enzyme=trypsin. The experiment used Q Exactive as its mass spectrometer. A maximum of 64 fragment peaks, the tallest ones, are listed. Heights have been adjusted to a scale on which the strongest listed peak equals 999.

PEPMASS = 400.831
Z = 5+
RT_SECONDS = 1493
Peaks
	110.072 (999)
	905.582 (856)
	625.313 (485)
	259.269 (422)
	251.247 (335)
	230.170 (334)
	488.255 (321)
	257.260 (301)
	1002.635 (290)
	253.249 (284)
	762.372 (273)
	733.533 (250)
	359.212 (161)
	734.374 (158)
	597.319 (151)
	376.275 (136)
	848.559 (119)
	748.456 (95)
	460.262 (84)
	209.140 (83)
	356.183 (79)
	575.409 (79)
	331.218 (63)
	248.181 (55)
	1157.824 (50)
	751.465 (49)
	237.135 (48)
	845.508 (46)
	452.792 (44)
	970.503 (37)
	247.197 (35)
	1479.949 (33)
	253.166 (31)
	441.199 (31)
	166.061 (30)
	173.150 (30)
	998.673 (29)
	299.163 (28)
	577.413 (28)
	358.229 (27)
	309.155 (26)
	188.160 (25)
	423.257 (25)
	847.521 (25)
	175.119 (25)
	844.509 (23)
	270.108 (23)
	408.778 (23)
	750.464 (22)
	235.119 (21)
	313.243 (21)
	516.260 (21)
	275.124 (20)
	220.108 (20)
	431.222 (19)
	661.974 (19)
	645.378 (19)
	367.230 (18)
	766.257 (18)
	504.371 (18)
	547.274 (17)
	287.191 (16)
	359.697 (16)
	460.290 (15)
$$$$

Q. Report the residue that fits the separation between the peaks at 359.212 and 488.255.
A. The observed gap, 129.043, agrees with the residue mass of glutamate (E), 129.043.

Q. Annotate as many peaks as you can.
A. y1 +K[+229.1629] at 376.275 | y2 +K[+229.1629] at 733.533 | y3 +D at 848.559 | y4 +G at 905.582 | y5 +P at 1002.635 | b1 +[+229.1629]-E at 359.212 | b2 +E at 488.255 | b3 +H at 625.313 | b4 +H at 762.372 | b5^2+ +V at 431.222 | a1 at 331.218 | a2 at 460.262 | a3 at 597.319 | a4 at 734.374 | internal-HV-28 at 209.140 | internal-HP at 235.119 | internal-HV at 237.135 | internal-PGD at 270.108 | internal-HH at 275.124 | imm(H) at 110.072 | intact tag at 230.170

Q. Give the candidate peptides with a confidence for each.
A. [+229.1629]-EEHHVHPGDK[+229.1629]K[+229.1629], near certain

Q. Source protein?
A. Dehydrin 2 (Dhn2, O04117, Pisum sativum), residues 190 to 200.